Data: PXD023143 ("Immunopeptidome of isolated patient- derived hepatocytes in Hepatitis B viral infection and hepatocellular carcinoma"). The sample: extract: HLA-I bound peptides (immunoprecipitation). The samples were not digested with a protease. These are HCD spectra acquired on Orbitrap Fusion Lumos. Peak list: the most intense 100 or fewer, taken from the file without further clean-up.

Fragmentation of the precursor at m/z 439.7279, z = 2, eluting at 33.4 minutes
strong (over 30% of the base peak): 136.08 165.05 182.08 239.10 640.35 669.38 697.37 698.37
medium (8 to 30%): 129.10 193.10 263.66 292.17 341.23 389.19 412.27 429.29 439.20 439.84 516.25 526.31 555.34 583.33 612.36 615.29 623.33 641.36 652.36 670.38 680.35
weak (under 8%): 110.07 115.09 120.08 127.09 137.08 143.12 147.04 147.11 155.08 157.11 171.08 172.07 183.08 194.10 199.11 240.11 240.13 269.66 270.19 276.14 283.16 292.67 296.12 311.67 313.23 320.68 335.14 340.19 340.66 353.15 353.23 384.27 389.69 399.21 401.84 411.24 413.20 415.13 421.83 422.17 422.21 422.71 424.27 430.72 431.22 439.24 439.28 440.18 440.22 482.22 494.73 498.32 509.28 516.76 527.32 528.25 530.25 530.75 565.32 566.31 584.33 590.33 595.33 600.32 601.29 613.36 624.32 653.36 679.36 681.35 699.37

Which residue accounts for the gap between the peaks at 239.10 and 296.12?
The separation is 57.02, consistent with glycine (G) at residue mass 57.02.

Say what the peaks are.
182.08 y1 +Y; 239.10 y2 +G; 296.12 y3 +G; 353.15 y4 +G; 270.19 b2 +RL; 341.23 b3 +A; 412.27 b4 +A; 526.31 b5 +N; 263.66 b5^2; 583.33 b6 +G; 292.17 b6^2; 640.35 b7 +G; 320.68 b7^2; 697.37 b8 +G; 335.14 y4-H2O; 509.28 b5-NH3; 565.32 b6-H2O; 566.31 b6-NH3; 283.16 b6-H2O^2; 623.33 b7-NH3; 311.67 b7-H2O^2; 679.36 b8-H2O; 680.35 b8-NH3; 340.19 b8-H2O^2; 313.23 a3; 384.27 a4; 498.32 a5; 555.34 a6; 612.36 a7; 669.38 a8; 430.72 prec-H2O^2; 172.07 internal NG; 136.08 imm(Y); 137.08 imm(Y) M+1; 183.08 y1 M+1; 240.11 y2 M+1; 292.67 b6^2 M+1; 431.22 prec-H2O^2 M+1; 527.32 b5 M+1; 584.33 b6 M+1; 613.36 a7 M+1; 641.36 b7 M+1; 670.38 a8 M+1; 681.35 b8-NH3 M+1; 698.37 b8 M+1

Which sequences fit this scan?
RLAANGGGY
Reliability: 99%

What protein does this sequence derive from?
Retinol dehydrogenase 5 (RDH5, Q92781), residues 167 to 175.

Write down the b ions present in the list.
b2, b3, b4, b5, b6, b7 and b8.